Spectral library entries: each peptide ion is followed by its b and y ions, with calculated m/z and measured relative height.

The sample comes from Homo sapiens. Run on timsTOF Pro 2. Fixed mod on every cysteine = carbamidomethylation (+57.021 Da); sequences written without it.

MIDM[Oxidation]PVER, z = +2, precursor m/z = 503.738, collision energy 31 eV
360.159 439 b3
500.283 422 y4
647.318 222 y5
762.345 999 y6
875.429 389 y7

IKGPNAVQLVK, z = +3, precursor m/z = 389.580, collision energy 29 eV
242.186 862 b2
396.261 712 b4
510.303 315 b5
581.341 862 b6
586.392 999 y5
680.409 712 b7
771.472 630 y7
925.547 657 y9

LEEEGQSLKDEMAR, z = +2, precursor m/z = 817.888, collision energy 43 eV
243.134 367 b2
372.177 494 b3
377.197 258 y3
501.219 216 b4
506.239 244 y4
558.241 398 b5
621.266 488 y5
686.299 285 b6
749.361 694 y6
773.331 336 b7
862.445 237 y7
886.415 316 b8
949.477 999 y8
1014.510 299 b9
1077.536 113 y9
1129.537 343 b10
1134.557 350 y10
1258.580 223 b11
1263.600 247 y11
1389.620 182 b12
1392.642 65 y12
1460.657 76 b13

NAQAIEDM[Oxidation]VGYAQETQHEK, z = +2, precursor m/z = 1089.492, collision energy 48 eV
314.146 666 b3
385.183 999 b4
498.267 593 b5
627.310 250 b6
742.337 958 b7
771.363 219 y6
899.422 801 y7
970.459 479 y8
988.440 458 b9
1045.462 94 b10
1190.544 531 y10
1279.562 94 b12
1289.612 479 y11
1551.674 416 y13
1680.717 208 y14

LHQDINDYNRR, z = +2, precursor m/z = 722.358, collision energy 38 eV
494.236 345 b4
607.320 230 b5
608.326 250 y4
721.363 205 b6
723.353 999 y5
836.390 315 b7
837.396 260 y6
950.480 315 y7
1065.507 180 y8
1113.496 460 b9

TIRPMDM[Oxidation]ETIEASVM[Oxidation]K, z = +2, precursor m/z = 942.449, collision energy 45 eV
294.148 454 y2
371.240 999 b3
393.217 719 y3
480.249 394 y4
680.328 159 y6
714.360 280 b6
861.396 553 b7
1091.486 568 b9
1170.538 189 y10
1204.570 348 b10
1333.613 484 b11
1404.650 340 b12
1491.682 492 b13
1513.658 416 y13

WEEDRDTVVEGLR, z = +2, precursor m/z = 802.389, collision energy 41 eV
345.224 348 y3
560.199 999 b4
672.404 136 y6
773.452 310 y7
831.327 546 b6
1259.554 453 b10

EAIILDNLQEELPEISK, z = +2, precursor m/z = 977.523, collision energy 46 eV
201.087 811 b2
234.145 568 y2
314.171 480 b3
347.229 270 y3
427.255 651 b4
476.271 110 y4
540.339 331 b5
573.324 999 y5
655.366 558 b6
686.408 397 y6
769.409 215 b7
815.451 304 y7
882.493 260 b8
944.494 304 y8
1010.552 270 b9
1072.552 50 y9
1139.594 370 b10
1185.636 215 y10
1268.637 315 b11
1299.679 370 y11
1381.721 50 b12
1414.706 536 y12
1478.774 486 b13
1527.790 127 y13
1640.874 458 y14

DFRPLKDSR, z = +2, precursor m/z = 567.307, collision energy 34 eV
262.151 510 y2
715.410 999 y6
757.436 394 b6
872.462 537 b7
959.495 326 b8

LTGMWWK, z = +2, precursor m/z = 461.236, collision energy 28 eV
333.192 941 y2
519.271 999 y3
650.312 782 y4
707.333 304 y5
808.381 724 y6

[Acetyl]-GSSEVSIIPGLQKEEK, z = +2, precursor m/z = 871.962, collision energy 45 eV
403.146 679 b4
405.198 377 y3
502.214 647 b5
589.246 540 b6
661.352 352 y5
702.330 745 b7
815.415 631 b8
831.457 958 y7
928.510 999 y8
1041.594 450 y9
1154.678 246 y10
1241.710 647 y11
1340.778 418 y12
1467.769 401 b14
1469.821 82 y13
1596.812 303 b15

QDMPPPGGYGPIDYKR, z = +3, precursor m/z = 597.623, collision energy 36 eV
244.093 659 b2
375.133 582 b3
396.224 582 y6²⁺
466.277 637 y3
472.186 999 b4
581.304 604 y4
611.814 494 y11²⁺
660.341 900 y12²⁺
694.388 615 y5
708.867 977 y13²⁺
780.334 626 b8
791.441 692 y6
848.462 296 y7
1068.547 790 y9
1125.569 615 y10
1222.621 736 y11
1319.674 549 y12

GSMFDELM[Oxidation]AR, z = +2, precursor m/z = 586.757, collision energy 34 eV
393.191 548 y3
423.170 778 b4
506.276 460 y4
635.318 752 y5
750.345 778 y6
897.413 999 y7
1028.454 195 y8